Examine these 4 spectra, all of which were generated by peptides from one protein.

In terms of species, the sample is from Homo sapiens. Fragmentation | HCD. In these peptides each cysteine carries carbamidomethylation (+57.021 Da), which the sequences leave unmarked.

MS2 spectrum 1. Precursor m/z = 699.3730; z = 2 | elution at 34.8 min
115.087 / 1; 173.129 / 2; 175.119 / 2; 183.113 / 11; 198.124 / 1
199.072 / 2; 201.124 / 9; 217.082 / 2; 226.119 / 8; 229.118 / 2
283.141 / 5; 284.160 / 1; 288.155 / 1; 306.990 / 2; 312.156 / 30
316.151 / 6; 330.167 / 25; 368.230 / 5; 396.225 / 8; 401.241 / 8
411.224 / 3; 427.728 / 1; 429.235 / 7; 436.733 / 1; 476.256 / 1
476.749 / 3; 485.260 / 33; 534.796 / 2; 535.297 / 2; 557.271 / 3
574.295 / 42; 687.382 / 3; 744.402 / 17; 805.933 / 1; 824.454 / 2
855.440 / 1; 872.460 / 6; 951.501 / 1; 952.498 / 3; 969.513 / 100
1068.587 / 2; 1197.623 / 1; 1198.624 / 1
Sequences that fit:
1. LSEVPQGIPSNTR, probability 99%
Peak assignments: 175.12: y1, 574.30: y5, 687.38: y6, 744.40: y7, 872.46: y8, 436.73: y8 2+, 969.51: y9, 485.26: y9 2+, 1068.59: y10, 534.80: y10 2+, 1197.62: y11, 201.12: b2, 330.17: b3, 429.24: b4, 824.45: b8, 557.27: y5-NH3, 855.44: y8-NH3, 427.73: y8-H2O 2+, 951.50: y9-H2O, 476.26: y9-H2O 2+, 476.75: y9-NH3 2+, 183.11: b2-H2O, 312.16: b3-H2O, 411.22: b4-H2O, 173.13: a2, 401.24: a4, 198.12: int(PQ-CO), 199.07: int(SE-H2O), 217.08: int(SE), 226.12: int(PQ), 229.12: int(EV), 283.14: int(PQG), 316.15: int(SEV), 396.23: int(PQGI), 535.30: y10 2+ iso1, 1198.62: y11 iso1

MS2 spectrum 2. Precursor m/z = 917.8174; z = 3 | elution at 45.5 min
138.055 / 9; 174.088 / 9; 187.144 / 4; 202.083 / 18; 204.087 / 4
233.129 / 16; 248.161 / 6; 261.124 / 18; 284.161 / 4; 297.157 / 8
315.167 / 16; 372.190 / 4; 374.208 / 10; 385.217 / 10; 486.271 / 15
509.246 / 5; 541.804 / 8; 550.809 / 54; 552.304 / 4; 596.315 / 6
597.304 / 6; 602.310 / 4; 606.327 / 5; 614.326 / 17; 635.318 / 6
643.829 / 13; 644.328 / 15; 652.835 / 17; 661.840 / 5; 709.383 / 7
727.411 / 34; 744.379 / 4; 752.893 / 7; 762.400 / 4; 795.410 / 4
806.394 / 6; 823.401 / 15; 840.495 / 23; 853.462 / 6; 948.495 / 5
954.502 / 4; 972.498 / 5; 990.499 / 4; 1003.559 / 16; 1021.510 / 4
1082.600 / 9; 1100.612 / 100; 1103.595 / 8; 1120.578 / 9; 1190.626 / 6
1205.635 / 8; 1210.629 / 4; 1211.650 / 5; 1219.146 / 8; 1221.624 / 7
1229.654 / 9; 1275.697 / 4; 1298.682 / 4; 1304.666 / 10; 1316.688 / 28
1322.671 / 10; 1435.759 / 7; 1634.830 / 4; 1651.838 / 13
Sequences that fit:
1. NSLGNSLHPTVTTISEPYIIQTHTK, probability 99%
Peak assignments: 248.16: y2, 385.22: y3, 486.27: y4, 614.33: y5, 727.41: y6, 840.50: y7, 1003.56: y8, 1100.61: y9, 550.81: y9 2+, 1229.65: y10, 1316.69: y11, 1190.63: y21 2+, 1219.15: y22 2+, 202.08: b2, 315.17: b3, 372.19: b4, 823.40: b8, 1021.51: b10, 1120.58: b11, 1221.62: b12, 1322.67: b13, 661.84: b13 2+, 1435.76: b14, 1651.84: b16, 596.32: y5-H2O, 597.30: y5-NH3, 1082.60: y9-H2O, 541.80: y9-H2O 2+, 1211.65: y10-H2O, 606.33: y10-H2O 2+, 1298.68: y11-H2O, 1210.63: y22-NH3 2+, 297.16: b3-H2O, 602.31: b12-H2O 2+, 1304.67: b13-H2O, 652.84: b13-H2O 2+, 709.38: b14-H2O 2+, 752.89: b15-H2O 2+, 174.09: a2, 795.41: a8, 233.13: int(PY-CO), 261.12: int(PY), 374.21: int(PYI)

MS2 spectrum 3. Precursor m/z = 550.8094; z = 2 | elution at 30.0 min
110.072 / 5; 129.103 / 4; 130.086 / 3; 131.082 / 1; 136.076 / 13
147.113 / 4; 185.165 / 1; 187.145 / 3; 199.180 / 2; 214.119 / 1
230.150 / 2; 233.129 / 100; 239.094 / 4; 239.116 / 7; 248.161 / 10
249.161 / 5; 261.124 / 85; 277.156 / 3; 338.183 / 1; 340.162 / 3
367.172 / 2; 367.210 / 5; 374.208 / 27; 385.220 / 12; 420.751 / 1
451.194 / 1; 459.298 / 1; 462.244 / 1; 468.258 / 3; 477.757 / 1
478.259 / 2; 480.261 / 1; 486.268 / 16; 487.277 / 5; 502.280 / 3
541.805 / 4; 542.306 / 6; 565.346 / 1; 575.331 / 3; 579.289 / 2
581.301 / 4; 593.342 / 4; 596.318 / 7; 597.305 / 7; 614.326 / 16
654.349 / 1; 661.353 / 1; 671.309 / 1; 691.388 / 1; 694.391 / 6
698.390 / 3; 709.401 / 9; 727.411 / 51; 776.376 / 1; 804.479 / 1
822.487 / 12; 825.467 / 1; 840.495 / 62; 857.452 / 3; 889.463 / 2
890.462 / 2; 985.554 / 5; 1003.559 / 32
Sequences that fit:
1. PYIIQTHTK, probability 99%
Peak assignments: 147.11: y1, 248.16: y2, 385.22: y3, 486.27: y4, 614.33: y5, 727.41: y6, 840.50: y7, 420.75: y7 2+, 1003.56: y8, 502.28: y8 2+, 261.12: b2, 374.21: b3, 477.76: b8 2+, 129.10: y1-H2O, 130.09: y1-NH3, 230.15: y2-H2O, 367.21: y3-H2O, 468.26: y4-H2O, 596.32: y5-H2O, 597.31: y5-NH3, 709.40: y6-H2O, 822.49: y7-H2O, 985.55: y8-H2O, 698.39: b6-H2O, 233.13: a2, 541.81: p-H2O 2+, 239.12: int(TH), 249.16: int(YI-CO), 277.16: int(YI), 340.16: int(THT), 367.17: int(QTH), 480.26: int(IQTH), 110.07: immonium H, 136.08: immonium Y

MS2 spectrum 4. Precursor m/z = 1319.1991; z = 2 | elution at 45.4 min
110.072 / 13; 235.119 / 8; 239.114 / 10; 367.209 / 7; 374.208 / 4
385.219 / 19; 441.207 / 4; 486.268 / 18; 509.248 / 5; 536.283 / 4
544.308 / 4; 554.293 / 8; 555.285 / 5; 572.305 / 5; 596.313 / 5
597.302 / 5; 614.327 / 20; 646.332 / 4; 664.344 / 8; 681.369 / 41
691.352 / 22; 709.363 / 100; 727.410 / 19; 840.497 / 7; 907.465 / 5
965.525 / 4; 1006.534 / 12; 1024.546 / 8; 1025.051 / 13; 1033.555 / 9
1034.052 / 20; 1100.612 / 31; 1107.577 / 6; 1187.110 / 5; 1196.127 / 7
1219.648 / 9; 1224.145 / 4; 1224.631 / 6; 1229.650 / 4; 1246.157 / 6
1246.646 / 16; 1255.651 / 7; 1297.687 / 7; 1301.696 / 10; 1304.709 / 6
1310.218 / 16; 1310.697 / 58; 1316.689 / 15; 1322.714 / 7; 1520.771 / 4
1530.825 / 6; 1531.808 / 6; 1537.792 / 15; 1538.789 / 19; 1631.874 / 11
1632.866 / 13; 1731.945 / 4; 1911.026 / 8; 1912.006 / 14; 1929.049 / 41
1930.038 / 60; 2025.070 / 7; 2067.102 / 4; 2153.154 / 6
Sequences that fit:
1. SLGNSLHPTVTTISEPYIIQTHTK, probability 99%
Peak assignments: 385.22: y3, 486.27: y4, 614.33: y5, 727.41: y6, 840.50: y7, 1100.61: y9, 1229.65: y10, 1316.69: y11, 1530.83: y13, 1631.87: y14, 1929.05: y17, 1033.56: y18 2+, 572.31: b6, 709.36: b7, 907.47: b9, 1006.53: b10, 1107.58: b11, 1537.79: b15, 1246.16: b23 2+, 367.21: y3-H2O, 596.31: y5-H2O, 597.30: y5-NH3, 1911.03: y17-H2O, 1912.01: y17-NH3, 1024.55: y18-H2O 2+, 1025.05: y18-NH3 2+, 441.21: b5-H2O, 554.29: b6-H2O, 555.29: b6-NH3, 691.35: b7-H2O, 1520.77: b15-NH3, 1187.11: b22-NH3 2+, 544.31: a6, 681.37: a7, 1310.70: p-NH3 2+, 235.12: int(HP), 239.11: int(TH), 374.21: int(PYI), 110.07: immonium H, 1034.05: y18 2+ iso1, 1538.79: b15 iso1, 1632.87: y14 iso1, 1930.04: y17 iso1

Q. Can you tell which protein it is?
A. Leucine-rich repeat-containing protein 4 (LRRC4, Q9HBW1).

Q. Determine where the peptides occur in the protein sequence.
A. LSEVPQGIPSNTR (66-78), NSLGNSLHPTVTTISEPYIIQTHTK (621-645), SLGNSLHPTVTTISEPYIIQTHTK (622-645), PYIIQTHTK (637-645).

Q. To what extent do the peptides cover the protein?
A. The peptides cover 38 of the 653 residues, i.e. 6%.